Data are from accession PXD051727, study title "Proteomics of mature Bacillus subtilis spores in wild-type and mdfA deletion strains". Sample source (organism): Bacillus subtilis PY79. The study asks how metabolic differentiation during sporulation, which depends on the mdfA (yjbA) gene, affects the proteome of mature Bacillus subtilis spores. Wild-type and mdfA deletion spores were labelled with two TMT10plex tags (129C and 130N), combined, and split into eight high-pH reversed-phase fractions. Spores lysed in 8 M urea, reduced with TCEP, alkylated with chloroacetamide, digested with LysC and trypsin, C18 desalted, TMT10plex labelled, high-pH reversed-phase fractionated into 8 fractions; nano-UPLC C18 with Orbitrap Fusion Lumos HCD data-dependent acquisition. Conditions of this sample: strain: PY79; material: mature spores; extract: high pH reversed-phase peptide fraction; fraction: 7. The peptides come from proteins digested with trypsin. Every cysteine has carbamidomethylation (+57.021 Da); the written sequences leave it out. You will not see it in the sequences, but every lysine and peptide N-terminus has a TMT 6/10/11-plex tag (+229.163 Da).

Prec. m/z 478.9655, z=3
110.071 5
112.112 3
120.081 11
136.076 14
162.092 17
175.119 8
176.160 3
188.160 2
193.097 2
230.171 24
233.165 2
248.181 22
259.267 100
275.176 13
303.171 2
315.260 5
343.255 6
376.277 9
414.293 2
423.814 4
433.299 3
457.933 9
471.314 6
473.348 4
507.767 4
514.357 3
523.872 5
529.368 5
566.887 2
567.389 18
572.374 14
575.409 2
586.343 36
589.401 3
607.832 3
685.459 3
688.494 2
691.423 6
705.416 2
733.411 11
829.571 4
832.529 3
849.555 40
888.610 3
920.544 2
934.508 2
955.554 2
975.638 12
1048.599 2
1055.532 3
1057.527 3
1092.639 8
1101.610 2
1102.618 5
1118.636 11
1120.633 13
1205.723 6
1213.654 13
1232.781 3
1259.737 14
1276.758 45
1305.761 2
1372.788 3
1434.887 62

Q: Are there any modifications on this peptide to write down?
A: No.

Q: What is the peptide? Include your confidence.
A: LQDFIGKR (99%)

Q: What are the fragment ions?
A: 120.081 = immonium F | 175.119 = y1 | 230.171 = intact tag | 315.260 = a1 | 343.255 = b1 | 471.314 = b2 | 572.374 = y3-17 | 586.343 = b3 | 589.401 = y3 | 685.459 = y4-17 | 705.416 = a4 | 733.411 = b4 | 832.529 = y5-17 | 849.555 = y5 | 1092.639 = y7 | 1434.887 = precursor

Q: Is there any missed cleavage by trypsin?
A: It contains 1, located after K7.